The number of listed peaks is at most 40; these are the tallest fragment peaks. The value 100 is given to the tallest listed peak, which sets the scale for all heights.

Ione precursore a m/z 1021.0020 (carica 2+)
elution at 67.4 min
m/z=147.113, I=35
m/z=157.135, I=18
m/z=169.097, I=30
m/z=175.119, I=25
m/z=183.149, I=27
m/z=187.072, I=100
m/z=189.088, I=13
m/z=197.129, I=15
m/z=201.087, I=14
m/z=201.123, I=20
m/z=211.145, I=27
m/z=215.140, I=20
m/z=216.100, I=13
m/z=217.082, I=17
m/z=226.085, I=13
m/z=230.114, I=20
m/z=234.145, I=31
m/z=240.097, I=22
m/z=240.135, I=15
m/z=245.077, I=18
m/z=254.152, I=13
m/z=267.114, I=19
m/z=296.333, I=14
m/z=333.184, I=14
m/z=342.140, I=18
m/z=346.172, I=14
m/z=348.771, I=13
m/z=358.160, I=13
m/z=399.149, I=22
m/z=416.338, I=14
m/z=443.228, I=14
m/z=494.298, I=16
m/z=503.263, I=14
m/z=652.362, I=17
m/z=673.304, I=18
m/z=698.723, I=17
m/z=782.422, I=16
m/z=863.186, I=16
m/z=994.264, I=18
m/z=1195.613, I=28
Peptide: QTGESTEISVDELSAFISK - very likely, 90%
Mass error: -0.2 ppm
Matched intensity: 22%
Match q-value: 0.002
Neutral mass: 2039.989 Da
Explained peaks: y_1 at 147.11, y_2 at 234.15, y_4 at 494.30, y_6 at 652.36, y_11 at 1195.61, b_2 at 230.11, b_4-17 at 399.15, int DEL at 358.16

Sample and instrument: Conditions of this sample: organism: Bacillus sp. The protein sample was treated with trypsin for digestion.